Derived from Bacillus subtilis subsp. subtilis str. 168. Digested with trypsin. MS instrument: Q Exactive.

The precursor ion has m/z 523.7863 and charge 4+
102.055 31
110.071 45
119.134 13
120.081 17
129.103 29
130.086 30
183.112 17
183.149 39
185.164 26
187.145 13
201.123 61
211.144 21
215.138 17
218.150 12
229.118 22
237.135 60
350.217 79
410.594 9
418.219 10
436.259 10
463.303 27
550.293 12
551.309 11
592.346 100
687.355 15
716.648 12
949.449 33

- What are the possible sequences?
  {"VHLIEPLEVIDFHNFAAK": "secure"}

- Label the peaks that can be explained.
  immonium E at 102.055 | immonium H at 110.071 | immonium F at 120.081 | y1-H2O at 129.103 | y1-NH3 at 130.086 | PL-CO internal at 183.149 | y2-NH3 at 201.123 | PL internal at 211.144 | y2 at 218.150 | EV internal at 229.118 | b2 at 237.135 | b3 at 350.217 | y4 at 436.259 | b4 at 463.303 | y5 at 550.293 | b5 at 592.346 | y6 at 687.355 | y8 at 949.449